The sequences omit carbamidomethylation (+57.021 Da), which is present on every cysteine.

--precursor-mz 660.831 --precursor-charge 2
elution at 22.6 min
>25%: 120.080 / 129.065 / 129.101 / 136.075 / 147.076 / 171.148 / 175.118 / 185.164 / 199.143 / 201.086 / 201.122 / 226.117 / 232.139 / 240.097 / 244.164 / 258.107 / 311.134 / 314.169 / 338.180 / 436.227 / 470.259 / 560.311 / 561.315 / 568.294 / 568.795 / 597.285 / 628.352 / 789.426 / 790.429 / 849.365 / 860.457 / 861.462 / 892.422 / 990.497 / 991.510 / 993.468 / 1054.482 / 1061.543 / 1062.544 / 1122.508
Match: VVETGGNAFAAER (prob. 90%)
Chemical formula: C56H89N17O20 | Theoretical neutral mass: 1319.6470 Da | Bonds covered: 4 of 12 | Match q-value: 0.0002 | Neutral mass: 1319.647 Da
Labelled peaks:
y1+ 175.118
y11+ 1122.508
a2+ 171.148
y10+ 993.468
b2+ 199.143
y9+ 892.422
immonium F 120.080

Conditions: Digested with trypsin. Acquisition details: instrument Orbitrap Fusion Lumos, fragmentation HCD.